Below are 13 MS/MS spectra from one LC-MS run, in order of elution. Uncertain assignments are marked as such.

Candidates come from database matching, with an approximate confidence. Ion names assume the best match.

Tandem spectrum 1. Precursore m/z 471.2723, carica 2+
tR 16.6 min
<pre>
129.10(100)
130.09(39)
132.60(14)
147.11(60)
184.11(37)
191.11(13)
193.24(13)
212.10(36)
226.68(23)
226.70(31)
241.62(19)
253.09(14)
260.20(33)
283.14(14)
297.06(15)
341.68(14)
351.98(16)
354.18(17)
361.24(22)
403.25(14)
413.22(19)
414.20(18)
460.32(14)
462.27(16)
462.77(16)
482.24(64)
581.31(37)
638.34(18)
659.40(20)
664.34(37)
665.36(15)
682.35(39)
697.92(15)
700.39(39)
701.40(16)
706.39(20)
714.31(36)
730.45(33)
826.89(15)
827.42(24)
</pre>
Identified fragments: y1 = 147.11; y2 = 260.20; y3 = 361.24; y4 = 460.32; y6 = 659.40; y7 = 730.45; b2 = 212.10; b3 = 283.14; b4 = 354.18; b5 = 482.24; b6 = 581.31; b7 = 682.35; y1-H2O = 129.10; y1-NH3 = 130.09; b7-H2O = 664.34; a2 = 184.11; parent-H2O 2+ = 462.27; parent-NH3 2+ = 462.77
Peptide candidates:
#1 QT[Dehydrated]AAQVTLK	90%
Monoisotopic mass: 940.5342 Da
Precursor error: -4.4 ppm
Share of listed intensity explained: 60%
Protein match: Core histone macro-H2A.2 (MACROH2A2, Q9P0M6)
Protein positions: 324-332
Precursor neutral mass: 940.530 Da

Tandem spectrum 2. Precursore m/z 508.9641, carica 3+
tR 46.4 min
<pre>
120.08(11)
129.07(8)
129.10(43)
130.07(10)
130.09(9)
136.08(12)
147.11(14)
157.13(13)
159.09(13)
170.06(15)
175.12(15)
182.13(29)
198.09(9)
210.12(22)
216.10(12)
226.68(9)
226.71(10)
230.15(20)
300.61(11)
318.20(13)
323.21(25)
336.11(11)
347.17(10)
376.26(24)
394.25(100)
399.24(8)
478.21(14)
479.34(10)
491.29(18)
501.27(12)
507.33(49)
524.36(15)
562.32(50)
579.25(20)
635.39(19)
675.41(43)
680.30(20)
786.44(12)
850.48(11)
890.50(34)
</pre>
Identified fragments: no assignments
Peptide candidates: unassigned
Precursor neutral mass: 1523.870 Da

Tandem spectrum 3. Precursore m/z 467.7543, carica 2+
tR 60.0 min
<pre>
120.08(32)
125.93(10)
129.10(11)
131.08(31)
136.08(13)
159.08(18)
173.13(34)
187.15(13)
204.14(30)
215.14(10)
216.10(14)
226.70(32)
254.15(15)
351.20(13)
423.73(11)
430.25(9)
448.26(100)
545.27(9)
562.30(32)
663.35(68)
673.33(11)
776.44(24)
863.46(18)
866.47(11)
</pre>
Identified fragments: y2 = 204.14; y3 = 351.20; y4 = 448.26; y5 = 562.30; y6 = 663.35; y7 = 776.44; y8 = 863.46; b2 = 159.08; y1-H2O = 129.10; y4-H2O = 430.25; y5-NH3 = 545.27; b3-H2O = 254.15; a2 = 131.08; LT-CO internal = 187.15; LT internal = 215.14; TN internal = 216.10; immonium F = 120.08
Peptide candidates:
#1 ASLTNPFGK	99%
Monoisotopic mass: 933.4920 Da
Precursor error: +2.2 ppm
Share of listed intensity explained: 79%
Protein match: Nucleolar GTP-binding protein 2 (GNL2, Q13823)
Protein positions: 283-291
Precursor neutral mass: 933.494 Da

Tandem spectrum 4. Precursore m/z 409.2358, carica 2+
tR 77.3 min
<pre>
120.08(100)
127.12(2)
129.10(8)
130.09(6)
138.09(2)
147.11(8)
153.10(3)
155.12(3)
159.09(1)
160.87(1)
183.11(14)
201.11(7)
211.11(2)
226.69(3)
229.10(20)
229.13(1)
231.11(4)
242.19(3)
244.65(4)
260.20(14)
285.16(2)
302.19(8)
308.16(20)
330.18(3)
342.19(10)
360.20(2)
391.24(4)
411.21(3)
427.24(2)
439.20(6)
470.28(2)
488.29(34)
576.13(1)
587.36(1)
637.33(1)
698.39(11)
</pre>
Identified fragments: y1 = 147.11; y2 = 260.20; y3 = 391.24; y4 = 488.29; y4 2+ = 244.65; y5 = 587.36; b2 = 231.11; b3 = 330.18; b4 = 427.24; y1-H2O = 129.10; y1-NH3 = 130.09; y2-H2O = 242.19; y4-H2O = 470.28; a3 = 302.19; T[Dehydrated]V-CO internal = 155.12; T[Dehydrated]V internal = 183.11; PM-CO internal = 201.11; PM internal = 229.10; PML internal = 342.19; T[Dehydrated]VPM internal = 411.21; immonium F = 120.08
Peptide candidates:
#1 FT[Dehydrated]VPMLK	90%
Monoisotopic mass: 816.4568 Da
Precursor error: +0.3 ppm
Share of listed intensity explained: 82%
Protein match: X-ray repair cross-complementing protein 6 (XRCC6, P12956)
Protein positions: 576-582
Precursor neutral mass: 816.457 Da

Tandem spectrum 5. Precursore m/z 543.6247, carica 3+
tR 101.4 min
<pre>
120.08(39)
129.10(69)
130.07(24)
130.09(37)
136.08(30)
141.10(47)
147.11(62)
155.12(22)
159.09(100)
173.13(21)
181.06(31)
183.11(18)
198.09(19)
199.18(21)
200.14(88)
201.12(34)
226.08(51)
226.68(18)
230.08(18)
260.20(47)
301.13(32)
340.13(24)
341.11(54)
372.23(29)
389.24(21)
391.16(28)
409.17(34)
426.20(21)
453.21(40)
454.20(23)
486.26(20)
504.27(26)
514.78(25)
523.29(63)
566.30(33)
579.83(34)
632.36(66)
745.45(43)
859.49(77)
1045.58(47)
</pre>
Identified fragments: y1 = 147.11; y2 = 260.20; y3 = 389.24; y4 = 504.27; y5 = 632.36; y6 = 745.45; y7 = 859.49; y8 = 1045.58; y8 2+ = 523.29; y9 2+ = 579.83; y1-H2O = 129.10; y1-NH3 = 130.09; y4-H2O = 486.26; y8-NH3 2+ = 514.78; b2-NH3 = 226.08; b3-H2O = 340.13; b3-NH3 = 341.11; b4-H2O = 453.21; b4-NH3 = 454.20; b5-H2O = 566.30; ND internal = 230.08; WN internal = 301.13; immonium W = 159.09
Peptide candidates:
#1 QNDLIWNIKDELK	99%
Monoisotopic mass: 1627.8570 Da
Precursor error: -2.9 ppm
Share of listed intensity explained: 66%
Protein match: Poly [ADP-ribose] polymerase 1 (PARP1, P09874)
Protein positions: 241-253
Precursor neutral mass: 1627.852 Da

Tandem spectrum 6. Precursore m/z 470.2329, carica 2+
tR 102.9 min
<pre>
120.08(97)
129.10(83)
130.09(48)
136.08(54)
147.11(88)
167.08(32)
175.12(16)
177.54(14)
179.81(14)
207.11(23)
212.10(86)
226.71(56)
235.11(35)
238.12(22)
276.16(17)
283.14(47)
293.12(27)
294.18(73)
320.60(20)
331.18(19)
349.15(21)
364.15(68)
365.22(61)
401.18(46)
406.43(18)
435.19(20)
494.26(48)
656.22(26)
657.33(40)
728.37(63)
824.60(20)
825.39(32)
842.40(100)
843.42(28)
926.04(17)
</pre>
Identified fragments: y1 = 147.11; y2 = 294.18; y3 = 365.22; y4 = 494.26; y5 = 657.33; y6 = 728.37; y7 = 842.40; b2 = 212.10; b3 = 283.14; y1-H2O = 129.10; y1-NH3 = 130.09; y7-NH3 = 825.39; AY-CO internal = 207.11; AY internal = 235.11; NAY internal = 349.15; AYE internal = 364.15; AYEA internal = 435.19; immonium F = 120.08; immonium Y = 136.08
Peptide candidates:
#1 PNAYEAFK	99%
Monoisotopic mass: 938.4498 Da
Precursor error: +1.6 ppm
Share of listed intensity explained: 74%
Protein match: DNA ligase 3 (LIG3, P49916)
Protein positions: 435-442
Precursor neutral mass: 938.451 Da

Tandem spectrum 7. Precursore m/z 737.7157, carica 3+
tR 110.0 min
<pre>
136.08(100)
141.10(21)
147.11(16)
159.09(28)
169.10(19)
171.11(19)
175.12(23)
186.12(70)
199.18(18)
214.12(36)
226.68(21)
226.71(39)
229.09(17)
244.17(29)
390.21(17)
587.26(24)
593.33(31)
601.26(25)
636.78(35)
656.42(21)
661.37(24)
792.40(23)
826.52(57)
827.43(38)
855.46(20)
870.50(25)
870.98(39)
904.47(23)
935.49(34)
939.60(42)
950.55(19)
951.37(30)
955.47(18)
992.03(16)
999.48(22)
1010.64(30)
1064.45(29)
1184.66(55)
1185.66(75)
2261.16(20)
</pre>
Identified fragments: y1 = 175.12; y6 = 656.42; y8 = 826.52; y9 = 939.60; y10 = 1010.64; y17 2+ = 935.49; y18 2+ = 992.03; b2 = 229.09; b8 = 951.37; b9 = 1064.45; b10 2+ = 601.26; b11 2+ = 636.78
Peptide candidates:
#1 NNIC[Carbamidomethyl]SQPDLHAIGLSIIPAR + a sodium ion in place of a proton (+21.982 Da) (site open)	90%
Protein match: DNA repair protein complementing XP-C cells (XPC, Q01831)
Protein positions: 221-240
Precursor neutral mass: 2210.125 Da

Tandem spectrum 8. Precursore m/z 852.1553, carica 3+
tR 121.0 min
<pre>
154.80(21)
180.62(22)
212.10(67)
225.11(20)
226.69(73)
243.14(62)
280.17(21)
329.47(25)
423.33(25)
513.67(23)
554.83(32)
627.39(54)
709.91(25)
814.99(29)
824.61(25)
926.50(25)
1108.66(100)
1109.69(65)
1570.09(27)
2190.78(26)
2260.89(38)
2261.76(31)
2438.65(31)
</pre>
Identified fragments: y6 = 627.39; y11 = 1108.66; y11 2+ = 554.83; y14 2+ = 709.91; y16 2+ = 814.99; b2 = 243.14
Peptide candidates:
#1 LEISGPETVPLPNVPSIALPSKPAK	60%
#2 another sequence or form	40%
Precursor neutral mass: 2553.444 Da

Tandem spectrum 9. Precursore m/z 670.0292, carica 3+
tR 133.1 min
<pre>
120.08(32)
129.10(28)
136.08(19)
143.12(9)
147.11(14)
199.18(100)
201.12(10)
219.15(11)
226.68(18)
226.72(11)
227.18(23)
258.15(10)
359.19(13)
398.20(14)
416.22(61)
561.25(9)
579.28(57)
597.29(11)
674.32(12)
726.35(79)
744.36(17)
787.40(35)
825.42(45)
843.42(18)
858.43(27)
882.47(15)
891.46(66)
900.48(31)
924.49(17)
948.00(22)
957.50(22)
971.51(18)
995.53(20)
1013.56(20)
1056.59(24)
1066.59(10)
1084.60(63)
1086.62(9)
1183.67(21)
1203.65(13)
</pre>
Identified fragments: no assignments
Peptide candidates: no confident match
Precursor neutral mass: 2007.066 Da

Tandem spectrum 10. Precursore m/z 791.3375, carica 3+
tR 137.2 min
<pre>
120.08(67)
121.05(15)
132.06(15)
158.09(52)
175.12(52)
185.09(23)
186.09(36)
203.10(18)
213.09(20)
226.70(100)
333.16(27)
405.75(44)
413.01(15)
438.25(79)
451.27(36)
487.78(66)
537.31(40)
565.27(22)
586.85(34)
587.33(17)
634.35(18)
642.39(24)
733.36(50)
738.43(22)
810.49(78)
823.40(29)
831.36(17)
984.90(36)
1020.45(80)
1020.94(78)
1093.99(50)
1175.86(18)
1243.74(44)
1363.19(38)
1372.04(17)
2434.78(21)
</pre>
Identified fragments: y1 = 175.12; y3 = 451.27; y6 = 823.40; y14 2+ = 831.36; y16 2+ = 984.90; y17 2+ = 1020.45; y18 2+ = 1093.99; b2 = 186.09; b3 = 333.16; a2 = 158.09; immonium F = 120.08
Peptide candidates:
#1 NAFAC[Carbamidomethyl]FDEEATGTIQEDYLR with a sodium ion in place of a proton (+21.982 Da); the site is not settled	40%
#2 another sequence or form	60%
Precursor neutral mass: 2370.991 Da

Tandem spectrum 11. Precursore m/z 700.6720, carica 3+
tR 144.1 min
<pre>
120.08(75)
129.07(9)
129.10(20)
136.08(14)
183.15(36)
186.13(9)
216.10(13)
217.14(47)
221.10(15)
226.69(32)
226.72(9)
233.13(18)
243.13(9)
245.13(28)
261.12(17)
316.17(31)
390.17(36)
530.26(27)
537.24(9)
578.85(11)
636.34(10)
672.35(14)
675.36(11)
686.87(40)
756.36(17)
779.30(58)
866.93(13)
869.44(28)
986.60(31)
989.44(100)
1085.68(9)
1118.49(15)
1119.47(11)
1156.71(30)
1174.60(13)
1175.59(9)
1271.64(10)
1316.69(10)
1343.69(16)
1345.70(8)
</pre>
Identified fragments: y2 = 221.10; y9 = 1118.49; b2 = 216.10; b5 = 530.26; b7 = 756.36; b8 = 869.44; b12 = 1343.69; b12 2+ = 672.35; b15 2+ = 866.93; PYE internal = 390.17; PYEF internal = 537.24; immonium F = 120.08; immonium Y = 136.08
Peptide candidates:
#1 TNGKEPELLEPIPYEFMA with a sodium ion in place of a proton (+21.982 Da); the site is not settled	40%
#2 another sequence or form	60%
Precursor neutral mass: 2098.994 Da

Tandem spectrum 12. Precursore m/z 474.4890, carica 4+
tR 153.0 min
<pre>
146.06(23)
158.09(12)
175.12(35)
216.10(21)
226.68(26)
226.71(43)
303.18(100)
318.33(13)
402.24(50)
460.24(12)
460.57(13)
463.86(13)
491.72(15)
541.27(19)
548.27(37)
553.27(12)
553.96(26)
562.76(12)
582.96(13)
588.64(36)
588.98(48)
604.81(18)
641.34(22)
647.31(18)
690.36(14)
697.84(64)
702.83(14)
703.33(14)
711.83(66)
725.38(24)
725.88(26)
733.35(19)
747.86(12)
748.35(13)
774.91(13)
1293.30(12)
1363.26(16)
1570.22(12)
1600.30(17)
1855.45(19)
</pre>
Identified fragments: y1 = 175.12; y3 = 303.18; y4 = 402.24; y11 2+ = 541.27; y13 2+ = 641.34; y15 2+ = 725.38; y16 2+ = 774.91; y1-NH3 = 158.09; y15 2+ M+1 = 725.88
Peptide candidates:
#1 MSQVAPSLSALIGEAVGAR, carrying a calcium ion in place of two protons (+37.947 Da) at an undetermined site	40%
#2 another sequence or form	60%
Precursor neutral mass: 1893.927 Da

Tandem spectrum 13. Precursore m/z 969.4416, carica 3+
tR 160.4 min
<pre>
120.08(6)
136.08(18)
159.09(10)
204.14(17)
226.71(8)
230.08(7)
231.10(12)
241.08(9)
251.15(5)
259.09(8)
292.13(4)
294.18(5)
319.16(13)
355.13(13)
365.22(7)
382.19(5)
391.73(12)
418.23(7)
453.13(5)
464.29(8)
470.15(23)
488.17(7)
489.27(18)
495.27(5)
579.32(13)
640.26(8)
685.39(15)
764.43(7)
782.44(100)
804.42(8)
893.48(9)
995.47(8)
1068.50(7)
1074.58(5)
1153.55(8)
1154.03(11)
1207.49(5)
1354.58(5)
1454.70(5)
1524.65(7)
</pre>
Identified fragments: y2 = 204.14; y3 = 319.16; y4 = 418.23; y5 = 489.27; y7 = 685.39; y8 = 782.44; y8 2+ = 391.73; y13 = 1454.70; y18 2+ = 1068.50; y20 2+ = 1153.55; b2 = 259.09; b4 = 488.17; y8-H2O = 764.43; y9-NH3 = 893.48; b2-H2O = 241.08; b3-H2O = 355.13; b4-H2O = 470.15; b6-H2O = 640.26; a2 = 231.10; ND internal = 230.08; YQ internal = 292.13; PPV internal = 294.18; PPVA internal = 365.22; PPVAV internal = 464.29; PPVAVD internal = 579.32; immonium F = 120.08; immonium Y = 136.08; immonium W = 159.09
Peptide candidates:
#1 EENDLGLFGYWQTEEYQPPVAVDGK with a sodium ion in place of a proton (+21.982 Da) (unlocalised)	40%
#2 another sequence or form	60%
Precursor neutral mass: 2905.303 Da

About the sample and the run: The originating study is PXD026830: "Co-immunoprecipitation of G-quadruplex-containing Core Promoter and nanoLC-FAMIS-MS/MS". Sample from Homo sapiens. The study asks how G-quadruplex structures in core promoter DNA influence transcription by identifying nuclear proteins that bind a biotin-labeled G4-forming core promoter DNA. Pull-downs with HEK293T nuclear extract were done with or without the G4-stabilizing ligand TMPyP4 (20 µM). The sample: strain: HEK293T; material: nuclear extract; extract: pull-down with biotinylated G4-containing core promoter DNA; treatment: vehicle (DMSO). Proteolysis was carried out with trypsin. MS instrument: Orbitrap Exploris 480 | fragmentation: HCD.